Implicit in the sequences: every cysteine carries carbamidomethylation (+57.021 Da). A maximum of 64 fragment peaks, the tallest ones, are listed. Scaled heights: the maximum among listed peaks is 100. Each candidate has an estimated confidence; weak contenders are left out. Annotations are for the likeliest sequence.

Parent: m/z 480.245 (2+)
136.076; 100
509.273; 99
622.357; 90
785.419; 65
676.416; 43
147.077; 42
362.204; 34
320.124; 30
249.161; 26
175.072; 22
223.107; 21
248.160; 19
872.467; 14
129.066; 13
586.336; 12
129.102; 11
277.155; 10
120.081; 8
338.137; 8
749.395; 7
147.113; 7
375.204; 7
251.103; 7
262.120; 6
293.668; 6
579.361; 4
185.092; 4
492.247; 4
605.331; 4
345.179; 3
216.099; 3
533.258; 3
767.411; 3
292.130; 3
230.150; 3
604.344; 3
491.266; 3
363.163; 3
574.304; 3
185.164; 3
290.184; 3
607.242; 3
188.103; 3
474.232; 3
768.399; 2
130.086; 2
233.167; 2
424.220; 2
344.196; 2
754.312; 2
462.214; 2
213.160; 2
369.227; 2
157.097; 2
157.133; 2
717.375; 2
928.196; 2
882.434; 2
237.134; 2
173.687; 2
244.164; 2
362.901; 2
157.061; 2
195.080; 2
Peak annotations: 147.113 (y1), 248.160 (y2), 362.204 (y3), 509.273 (y4), 622.357 (y5), 785.419 (y6), 175.072 (b2), 338.137 (b3), 129.102 (y1-H2O), 130.086 (y1-NH3), 230.150 (y2-H2O), 344.196 (y3-H2O), 345.179 (y3-NH3), 491.266 (y4-H2O), 492.247 (y4-NH3), 604.344 (y5-H2O), 605.331 (y5-NH3), 767.411 (y6-H2O), 768.399 (y6-NH3), 157.061 (b2-H2O), 320.124 (b3-H2O), 147.077 (a2), 188.103 (internal-NT-CO), 216.099 (internal-NT), 223.107 (internal-SY-CO), 249.161 (internal-YL-CO), 251.103 (internal-SY), 262.120 (internal-FN), 277.155 (internal-YL), 375.204 (internal-LFN), 120.081 (Imm-F), 136.076 (Imm-Y)
Interpretation: SSYLFNTK, probability 0.99
Calculated mass: 958.4760 Da
Intensity explained: 80%
Cleavages seen: 6 of 7
Precursor neutral mass: 958.475 Da
Residues whose order the peaks leave open: none

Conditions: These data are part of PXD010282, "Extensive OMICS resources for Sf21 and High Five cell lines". The study's record names Spodoptera frugiperda and Trichoplusia ni. Recorded for this sample: strain: High Five; material: cells; extract: tryptic peptides, high pH reversed-phase prefractionated; method: MaxQuant Andromeda peak list, HCD FTMS. Proteolysis was carried out with trypsin. Note that fragments of known charge are reported as if singly charged.